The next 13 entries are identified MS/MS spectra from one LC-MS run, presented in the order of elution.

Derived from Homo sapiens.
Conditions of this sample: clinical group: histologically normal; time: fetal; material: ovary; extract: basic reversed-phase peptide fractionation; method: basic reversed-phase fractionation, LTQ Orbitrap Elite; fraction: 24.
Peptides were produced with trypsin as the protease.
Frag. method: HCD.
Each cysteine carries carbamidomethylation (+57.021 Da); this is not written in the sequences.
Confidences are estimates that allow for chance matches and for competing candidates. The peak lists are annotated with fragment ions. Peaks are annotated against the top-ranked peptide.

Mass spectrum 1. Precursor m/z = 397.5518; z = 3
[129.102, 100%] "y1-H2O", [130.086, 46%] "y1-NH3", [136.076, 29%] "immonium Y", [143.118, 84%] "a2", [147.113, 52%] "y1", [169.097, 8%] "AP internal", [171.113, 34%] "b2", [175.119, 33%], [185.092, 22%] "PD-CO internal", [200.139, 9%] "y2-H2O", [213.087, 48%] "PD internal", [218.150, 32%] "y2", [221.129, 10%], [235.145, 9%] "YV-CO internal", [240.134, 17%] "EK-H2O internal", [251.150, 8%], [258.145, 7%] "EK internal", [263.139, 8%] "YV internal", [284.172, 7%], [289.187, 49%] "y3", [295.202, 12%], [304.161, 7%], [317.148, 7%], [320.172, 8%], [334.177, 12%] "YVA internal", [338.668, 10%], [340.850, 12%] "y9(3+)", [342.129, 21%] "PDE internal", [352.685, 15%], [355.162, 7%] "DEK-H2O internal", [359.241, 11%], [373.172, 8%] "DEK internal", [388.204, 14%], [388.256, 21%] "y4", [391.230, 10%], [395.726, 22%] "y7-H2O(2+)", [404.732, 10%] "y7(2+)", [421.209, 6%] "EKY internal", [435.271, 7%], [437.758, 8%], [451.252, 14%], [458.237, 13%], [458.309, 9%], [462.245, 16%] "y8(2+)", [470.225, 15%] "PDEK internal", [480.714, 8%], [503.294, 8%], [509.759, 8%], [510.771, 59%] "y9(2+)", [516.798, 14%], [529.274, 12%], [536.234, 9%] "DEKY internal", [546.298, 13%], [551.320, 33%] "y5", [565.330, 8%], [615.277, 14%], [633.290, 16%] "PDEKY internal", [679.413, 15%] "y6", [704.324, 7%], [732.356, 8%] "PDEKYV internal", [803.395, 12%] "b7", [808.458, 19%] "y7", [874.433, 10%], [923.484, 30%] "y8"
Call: VAPDEKYVAAK, 99%
Formula: C54H87N13O17
Explained intensity: 75%

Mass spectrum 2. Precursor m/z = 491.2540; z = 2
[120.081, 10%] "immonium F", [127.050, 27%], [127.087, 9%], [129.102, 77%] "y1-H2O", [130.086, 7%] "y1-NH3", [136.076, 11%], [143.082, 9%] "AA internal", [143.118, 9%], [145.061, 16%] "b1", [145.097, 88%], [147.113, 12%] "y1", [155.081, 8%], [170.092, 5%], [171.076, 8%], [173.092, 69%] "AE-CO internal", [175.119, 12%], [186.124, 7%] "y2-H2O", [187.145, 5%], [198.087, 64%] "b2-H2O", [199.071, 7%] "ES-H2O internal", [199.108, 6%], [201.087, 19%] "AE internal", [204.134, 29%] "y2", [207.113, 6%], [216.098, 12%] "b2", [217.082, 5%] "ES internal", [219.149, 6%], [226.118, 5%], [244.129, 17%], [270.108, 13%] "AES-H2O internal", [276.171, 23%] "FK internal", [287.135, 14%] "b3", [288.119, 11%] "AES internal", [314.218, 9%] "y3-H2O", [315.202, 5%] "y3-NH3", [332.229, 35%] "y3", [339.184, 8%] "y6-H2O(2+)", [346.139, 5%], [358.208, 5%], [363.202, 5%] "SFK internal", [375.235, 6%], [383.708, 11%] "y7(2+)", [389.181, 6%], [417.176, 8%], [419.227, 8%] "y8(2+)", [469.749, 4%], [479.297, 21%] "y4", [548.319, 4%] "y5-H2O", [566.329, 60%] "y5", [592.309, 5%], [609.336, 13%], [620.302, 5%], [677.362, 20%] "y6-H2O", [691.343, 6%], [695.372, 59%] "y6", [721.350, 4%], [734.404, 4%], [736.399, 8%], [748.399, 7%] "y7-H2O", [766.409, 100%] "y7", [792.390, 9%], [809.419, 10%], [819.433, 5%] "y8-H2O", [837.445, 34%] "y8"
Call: [Carbamyl]-TAAESFKGK, 99%
Formula: C42H68N12O15
Explained intensity: 71%

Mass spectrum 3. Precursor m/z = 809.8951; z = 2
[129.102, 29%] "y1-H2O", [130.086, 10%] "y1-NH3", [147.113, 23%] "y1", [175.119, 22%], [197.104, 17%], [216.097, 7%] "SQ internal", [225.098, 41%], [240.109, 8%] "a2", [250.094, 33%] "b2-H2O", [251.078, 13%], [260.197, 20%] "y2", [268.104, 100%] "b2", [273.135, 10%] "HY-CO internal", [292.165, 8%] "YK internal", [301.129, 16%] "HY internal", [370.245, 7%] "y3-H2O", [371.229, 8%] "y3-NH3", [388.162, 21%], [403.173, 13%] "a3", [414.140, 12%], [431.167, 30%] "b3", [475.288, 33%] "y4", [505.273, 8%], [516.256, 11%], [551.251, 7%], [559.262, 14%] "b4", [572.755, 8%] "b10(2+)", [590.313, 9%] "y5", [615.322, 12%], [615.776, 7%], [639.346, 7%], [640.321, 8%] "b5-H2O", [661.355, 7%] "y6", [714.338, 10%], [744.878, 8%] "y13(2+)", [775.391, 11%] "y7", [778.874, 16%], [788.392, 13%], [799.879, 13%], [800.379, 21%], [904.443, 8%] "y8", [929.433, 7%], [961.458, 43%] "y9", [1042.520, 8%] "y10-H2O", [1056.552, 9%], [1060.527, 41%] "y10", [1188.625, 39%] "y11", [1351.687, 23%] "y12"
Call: [Carbamyl]-SHYKVGENADSQIK, 99%
Formula: C68H107N21O25
Explained intensity: 69%

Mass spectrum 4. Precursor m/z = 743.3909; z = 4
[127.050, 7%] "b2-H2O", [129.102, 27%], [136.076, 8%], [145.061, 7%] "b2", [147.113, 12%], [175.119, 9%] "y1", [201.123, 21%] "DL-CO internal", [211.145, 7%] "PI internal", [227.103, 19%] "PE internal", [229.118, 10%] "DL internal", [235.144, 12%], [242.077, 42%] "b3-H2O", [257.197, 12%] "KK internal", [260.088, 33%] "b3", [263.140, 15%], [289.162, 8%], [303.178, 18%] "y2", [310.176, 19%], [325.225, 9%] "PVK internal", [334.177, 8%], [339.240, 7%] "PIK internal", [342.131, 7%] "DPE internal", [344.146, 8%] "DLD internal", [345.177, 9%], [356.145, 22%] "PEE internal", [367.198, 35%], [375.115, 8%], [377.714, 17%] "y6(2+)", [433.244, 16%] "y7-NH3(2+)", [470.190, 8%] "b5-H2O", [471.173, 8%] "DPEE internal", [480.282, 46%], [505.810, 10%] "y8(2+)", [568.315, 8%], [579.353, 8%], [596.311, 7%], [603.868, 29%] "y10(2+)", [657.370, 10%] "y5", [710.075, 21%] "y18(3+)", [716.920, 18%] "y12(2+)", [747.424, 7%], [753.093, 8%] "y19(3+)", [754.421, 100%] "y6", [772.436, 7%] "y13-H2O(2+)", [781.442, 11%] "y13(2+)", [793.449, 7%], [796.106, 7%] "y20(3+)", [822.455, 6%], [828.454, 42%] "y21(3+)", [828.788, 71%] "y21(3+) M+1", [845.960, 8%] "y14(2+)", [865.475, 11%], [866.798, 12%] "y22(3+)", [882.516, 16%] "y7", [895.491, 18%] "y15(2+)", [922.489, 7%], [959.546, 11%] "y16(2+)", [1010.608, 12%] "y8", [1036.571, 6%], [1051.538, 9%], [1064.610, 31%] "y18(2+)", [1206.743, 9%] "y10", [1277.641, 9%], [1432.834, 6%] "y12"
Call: GSDLDPEEPIKVEEPEPVKKPPKEQR, 99%
Formula: C130H212N34O45
Explained intensity: 72%

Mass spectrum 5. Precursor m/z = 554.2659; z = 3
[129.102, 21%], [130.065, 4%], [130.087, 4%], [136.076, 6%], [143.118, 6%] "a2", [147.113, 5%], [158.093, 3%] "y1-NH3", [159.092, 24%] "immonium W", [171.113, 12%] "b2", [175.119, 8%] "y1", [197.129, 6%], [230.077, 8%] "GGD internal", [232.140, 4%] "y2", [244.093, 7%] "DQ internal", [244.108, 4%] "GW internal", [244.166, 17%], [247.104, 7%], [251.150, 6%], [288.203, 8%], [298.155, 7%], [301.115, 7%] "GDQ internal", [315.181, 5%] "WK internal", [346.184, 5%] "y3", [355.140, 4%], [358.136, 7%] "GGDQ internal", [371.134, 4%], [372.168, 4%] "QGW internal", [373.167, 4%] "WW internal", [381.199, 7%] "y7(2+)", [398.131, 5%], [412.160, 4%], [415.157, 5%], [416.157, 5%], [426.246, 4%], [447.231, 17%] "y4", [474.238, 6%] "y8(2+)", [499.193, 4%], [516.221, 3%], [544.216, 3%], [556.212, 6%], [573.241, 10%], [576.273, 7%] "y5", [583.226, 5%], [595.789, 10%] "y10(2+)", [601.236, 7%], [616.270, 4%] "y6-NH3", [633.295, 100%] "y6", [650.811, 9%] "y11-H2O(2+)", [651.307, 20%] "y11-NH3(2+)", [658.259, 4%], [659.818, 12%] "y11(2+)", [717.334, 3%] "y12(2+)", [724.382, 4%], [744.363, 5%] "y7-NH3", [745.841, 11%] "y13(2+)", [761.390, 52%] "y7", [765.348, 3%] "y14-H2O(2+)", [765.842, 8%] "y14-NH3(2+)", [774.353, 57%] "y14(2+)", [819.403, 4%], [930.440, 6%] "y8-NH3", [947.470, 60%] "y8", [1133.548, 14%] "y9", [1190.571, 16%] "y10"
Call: IGGDQGWWKGETNGR, 99%
Formula: C72H105N23O23
Explained intensity: 76%

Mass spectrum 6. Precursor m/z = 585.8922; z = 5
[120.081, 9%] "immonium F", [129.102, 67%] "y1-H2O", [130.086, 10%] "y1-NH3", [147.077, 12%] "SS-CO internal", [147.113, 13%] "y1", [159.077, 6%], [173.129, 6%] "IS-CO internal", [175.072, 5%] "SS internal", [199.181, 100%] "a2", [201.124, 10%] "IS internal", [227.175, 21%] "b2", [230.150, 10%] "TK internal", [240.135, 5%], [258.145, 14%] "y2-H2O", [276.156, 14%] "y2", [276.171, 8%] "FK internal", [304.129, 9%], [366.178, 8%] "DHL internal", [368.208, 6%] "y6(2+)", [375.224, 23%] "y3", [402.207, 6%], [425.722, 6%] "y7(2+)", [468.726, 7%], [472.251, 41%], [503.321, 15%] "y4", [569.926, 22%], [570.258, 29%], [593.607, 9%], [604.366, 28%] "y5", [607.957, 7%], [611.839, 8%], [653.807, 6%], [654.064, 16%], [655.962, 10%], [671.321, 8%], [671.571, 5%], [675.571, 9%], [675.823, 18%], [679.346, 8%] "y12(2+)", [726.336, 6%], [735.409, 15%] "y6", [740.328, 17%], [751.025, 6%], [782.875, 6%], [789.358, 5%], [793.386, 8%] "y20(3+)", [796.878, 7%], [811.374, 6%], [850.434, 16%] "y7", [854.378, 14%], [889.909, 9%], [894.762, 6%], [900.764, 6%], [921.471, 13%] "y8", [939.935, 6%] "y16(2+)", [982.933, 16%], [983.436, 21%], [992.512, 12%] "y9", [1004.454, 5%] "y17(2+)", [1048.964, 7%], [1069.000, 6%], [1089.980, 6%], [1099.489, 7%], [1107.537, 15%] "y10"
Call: IISSFKNKEDQYDHLDAADMTKVEK, 99%
Formula: C127H201N33O44S
Explained intensity: 56%

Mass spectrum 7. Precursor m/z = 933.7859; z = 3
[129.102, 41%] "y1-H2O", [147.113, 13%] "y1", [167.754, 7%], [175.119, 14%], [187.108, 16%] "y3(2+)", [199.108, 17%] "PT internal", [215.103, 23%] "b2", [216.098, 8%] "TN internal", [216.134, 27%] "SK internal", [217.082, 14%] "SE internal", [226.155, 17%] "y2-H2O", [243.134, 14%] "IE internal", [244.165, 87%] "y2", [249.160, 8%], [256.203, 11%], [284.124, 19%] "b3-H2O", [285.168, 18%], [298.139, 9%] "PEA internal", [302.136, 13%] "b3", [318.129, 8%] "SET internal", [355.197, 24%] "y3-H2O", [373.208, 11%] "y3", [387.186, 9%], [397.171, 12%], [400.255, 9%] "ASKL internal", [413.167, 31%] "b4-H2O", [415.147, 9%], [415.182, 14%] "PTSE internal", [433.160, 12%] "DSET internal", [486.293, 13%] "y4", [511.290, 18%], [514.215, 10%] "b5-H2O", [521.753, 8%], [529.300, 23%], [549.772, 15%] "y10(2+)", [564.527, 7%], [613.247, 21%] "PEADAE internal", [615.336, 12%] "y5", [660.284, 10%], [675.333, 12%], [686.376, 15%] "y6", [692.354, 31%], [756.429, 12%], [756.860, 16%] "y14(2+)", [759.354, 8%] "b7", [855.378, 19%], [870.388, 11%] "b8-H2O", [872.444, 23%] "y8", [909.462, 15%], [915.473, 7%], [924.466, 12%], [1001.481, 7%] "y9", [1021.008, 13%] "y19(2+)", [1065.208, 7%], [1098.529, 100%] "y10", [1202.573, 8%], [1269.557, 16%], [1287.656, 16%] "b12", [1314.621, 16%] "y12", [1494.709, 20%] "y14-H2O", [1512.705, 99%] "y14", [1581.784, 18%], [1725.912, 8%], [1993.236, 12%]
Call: VDSETNIEASKLPTSEPEADAEIEPK, 99%
Formula: C118H191N29O49
Explained intensity: 72%

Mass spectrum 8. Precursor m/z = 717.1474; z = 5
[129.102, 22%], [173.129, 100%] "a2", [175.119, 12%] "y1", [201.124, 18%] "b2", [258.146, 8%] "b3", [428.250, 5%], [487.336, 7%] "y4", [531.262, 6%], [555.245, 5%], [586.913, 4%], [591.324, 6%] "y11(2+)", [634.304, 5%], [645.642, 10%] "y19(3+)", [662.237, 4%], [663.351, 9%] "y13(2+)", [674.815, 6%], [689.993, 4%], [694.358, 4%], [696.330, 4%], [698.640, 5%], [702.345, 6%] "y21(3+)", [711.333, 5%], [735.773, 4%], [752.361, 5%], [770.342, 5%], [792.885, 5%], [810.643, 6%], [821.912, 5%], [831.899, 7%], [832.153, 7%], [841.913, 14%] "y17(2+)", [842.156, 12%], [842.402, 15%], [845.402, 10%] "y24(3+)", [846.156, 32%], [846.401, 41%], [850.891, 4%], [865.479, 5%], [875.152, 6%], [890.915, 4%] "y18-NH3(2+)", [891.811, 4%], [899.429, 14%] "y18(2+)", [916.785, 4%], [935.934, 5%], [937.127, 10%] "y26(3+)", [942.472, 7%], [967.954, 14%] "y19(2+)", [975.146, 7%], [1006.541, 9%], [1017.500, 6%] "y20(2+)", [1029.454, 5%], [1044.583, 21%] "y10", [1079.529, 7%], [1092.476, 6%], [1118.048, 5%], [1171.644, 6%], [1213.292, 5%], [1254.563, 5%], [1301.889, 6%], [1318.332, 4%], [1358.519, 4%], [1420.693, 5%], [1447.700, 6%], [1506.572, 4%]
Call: SLGSADELFKHYEAVHDAGNDSGHGGESNLALKR, 90%
Formula: C152H233N47O54
Explained intensity: 44%

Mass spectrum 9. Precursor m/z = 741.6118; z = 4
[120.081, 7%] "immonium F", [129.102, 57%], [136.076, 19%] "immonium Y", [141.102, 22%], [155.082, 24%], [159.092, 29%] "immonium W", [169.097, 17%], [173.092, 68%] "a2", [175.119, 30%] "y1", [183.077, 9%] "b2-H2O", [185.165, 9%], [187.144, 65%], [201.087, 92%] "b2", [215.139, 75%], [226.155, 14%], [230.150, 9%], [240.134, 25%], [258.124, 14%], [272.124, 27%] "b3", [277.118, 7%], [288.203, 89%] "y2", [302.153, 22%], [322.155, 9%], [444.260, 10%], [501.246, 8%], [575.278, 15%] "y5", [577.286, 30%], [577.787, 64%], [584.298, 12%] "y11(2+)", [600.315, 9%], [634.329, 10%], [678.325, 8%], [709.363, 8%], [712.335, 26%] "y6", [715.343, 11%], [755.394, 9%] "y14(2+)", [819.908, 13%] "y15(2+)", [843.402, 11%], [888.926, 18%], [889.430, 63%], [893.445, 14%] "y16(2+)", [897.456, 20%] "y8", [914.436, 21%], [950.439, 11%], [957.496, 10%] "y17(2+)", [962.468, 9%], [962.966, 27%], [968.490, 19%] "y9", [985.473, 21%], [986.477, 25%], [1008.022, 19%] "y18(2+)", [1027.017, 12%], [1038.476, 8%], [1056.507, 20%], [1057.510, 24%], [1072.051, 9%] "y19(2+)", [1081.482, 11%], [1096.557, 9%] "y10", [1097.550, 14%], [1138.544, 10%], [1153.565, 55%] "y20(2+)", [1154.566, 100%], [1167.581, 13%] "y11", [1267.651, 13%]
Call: AEAEAWYQTKFETLQAQAGKHGDDLR, 99%
Formula: C130H195N37O43
Explained intensity: 40%

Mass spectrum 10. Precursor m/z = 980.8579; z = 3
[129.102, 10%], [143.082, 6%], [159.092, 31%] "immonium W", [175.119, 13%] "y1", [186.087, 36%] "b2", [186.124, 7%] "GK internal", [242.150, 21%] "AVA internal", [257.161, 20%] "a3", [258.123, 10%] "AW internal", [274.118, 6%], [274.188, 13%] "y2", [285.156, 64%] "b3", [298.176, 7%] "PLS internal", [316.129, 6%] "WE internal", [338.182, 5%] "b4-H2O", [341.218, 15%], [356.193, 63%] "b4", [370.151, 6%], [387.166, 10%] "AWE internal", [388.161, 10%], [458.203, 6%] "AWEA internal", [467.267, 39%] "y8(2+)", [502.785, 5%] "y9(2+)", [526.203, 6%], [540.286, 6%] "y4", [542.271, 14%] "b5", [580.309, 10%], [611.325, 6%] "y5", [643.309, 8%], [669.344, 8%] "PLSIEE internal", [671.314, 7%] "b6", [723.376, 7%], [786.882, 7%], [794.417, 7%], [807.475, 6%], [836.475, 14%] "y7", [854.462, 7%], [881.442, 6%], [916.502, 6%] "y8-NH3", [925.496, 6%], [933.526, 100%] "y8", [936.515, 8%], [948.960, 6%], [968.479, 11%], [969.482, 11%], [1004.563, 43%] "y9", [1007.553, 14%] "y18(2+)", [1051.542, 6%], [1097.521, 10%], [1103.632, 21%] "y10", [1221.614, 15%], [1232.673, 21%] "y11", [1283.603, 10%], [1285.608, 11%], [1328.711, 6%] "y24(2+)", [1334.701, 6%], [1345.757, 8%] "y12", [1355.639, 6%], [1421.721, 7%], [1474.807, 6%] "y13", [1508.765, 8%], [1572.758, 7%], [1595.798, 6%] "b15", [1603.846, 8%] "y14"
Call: [Carbamyl]-AAVAWEAGKPLSIEEIEVAPPKAHEVR, 99%
Formula: C132H210N36O40
Explained intensity: 73%

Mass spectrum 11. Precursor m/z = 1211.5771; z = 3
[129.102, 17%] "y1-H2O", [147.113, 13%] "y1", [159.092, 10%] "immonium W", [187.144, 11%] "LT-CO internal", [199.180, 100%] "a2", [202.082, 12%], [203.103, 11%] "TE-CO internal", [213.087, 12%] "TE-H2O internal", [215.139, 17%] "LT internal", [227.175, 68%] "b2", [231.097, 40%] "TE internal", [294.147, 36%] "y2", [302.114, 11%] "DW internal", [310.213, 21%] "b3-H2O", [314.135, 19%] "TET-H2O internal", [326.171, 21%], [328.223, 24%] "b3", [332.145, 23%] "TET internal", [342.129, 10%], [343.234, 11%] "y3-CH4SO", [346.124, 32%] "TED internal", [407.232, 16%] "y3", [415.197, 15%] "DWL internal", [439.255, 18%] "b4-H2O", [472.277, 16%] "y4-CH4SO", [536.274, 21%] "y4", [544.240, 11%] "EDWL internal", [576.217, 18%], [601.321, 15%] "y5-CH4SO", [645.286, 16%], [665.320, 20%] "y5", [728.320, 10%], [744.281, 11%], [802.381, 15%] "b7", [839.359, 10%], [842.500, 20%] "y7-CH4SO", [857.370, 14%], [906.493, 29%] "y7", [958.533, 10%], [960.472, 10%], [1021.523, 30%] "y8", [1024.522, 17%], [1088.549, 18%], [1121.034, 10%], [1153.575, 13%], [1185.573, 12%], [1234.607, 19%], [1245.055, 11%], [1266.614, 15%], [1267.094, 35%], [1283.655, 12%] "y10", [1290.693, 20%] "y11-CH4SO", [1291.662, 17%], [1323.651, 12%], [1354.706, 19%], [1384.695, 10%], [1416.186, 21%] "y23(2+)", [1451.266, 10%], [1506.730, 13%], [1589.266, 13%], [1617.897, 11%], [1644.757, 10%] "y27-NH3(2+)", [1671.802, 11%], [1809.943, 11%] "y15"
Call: LLTETEDWLYEEGEDQAKQAYVDKLEELM[Oxidation]K, 90%
Formula: C160H246N36O58S
Explained intensity: 66%

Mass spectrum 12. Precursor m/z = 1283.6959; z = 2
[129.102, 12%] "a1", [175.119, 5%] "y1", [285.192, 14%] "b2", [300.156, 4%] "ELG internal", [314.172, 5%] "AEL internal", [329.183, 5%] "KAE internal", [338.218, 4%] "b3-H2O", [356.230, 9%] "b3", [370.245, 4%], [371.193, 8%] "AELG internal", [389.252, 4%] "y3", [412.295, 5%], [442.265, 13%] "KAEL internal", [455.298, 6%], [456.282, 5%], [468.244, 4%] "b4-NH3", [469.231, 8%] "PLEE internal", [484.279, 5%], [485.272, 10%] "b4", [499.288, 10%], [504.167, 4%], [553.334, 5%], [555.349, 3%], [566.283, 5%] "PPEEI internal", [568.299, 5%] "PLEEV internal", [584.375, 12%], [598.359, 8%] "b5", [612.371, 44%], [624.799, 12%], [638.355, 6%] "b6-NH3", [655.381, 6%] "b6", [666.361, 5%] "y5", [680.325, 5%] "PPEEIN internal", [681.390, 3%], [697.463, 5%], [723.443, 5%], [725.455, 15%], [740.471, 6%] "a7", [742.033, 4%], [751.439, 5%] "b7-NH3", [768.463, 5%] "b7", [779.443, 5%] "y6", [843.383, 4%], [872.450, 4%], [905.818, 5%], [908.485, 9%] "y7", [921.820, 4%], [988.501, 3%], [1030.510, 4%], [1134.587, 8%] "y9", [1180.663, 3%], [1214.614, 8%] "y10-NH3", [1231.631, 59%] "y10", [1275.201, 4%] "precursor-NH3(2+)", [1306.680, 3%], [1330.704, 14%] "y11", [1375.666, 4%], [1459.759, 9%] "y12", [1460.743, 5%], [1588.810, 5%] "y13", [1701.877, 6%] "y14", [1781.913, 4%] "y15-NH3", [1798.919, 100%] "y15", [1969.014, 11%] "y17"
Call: [Carbamyl]-LKAELGIPLEEVPPEEINYLTR, 99%
Formula: C116H188N28O37
Explained intensity: 69%

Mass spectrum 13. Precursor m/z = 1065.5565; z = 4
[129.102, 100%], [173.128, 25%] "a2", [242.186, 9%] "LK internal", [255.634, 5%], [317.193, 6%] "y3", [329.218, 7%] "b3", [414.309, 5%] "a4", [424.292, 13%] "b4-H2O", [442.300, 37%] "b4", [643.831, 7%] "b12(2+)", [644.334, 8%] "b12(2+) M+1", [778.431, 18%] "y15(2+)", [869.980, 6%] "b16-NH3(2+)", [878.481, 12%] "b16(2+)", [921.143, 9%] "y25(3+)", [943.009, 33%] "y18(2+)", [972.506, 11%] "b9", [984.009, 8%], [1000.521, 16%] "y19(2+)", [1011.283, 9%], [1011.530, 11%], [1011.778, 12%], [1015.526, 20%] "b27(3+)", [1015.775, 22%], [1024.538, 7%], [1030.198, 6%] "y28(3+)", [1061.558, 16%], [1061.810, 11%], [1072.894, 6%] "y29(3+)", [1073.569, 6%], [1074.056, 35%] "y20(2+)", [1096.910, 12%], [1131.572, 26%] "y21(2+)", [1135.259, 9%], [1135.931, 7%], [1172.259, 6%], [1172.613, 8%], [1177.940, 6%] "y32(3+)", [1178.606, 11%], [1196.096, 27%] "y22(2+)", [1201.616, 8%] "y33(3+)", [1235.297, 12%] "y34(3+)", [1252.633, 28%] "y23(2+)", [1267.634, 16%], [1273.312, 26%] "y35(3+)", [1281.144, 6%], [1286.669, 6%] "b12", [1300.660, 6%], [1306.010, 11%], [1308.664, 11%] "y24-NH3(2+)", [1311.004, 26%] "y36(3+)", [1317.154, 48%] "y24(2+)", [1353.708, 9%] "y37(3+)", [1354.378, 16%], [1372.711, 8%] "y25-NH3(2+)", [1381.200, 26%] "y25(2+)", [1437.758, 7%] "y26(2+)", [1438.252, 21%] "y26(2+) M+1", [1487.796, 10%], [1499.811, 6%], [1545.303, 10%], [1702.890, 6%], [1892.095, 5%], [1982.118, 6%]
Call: SLKLNTAEDAKDVIKEIEDFDSLEALRLEGNTVGVEAAR, 99%
Formula: C183H304N50O66
Explained intensity: 62%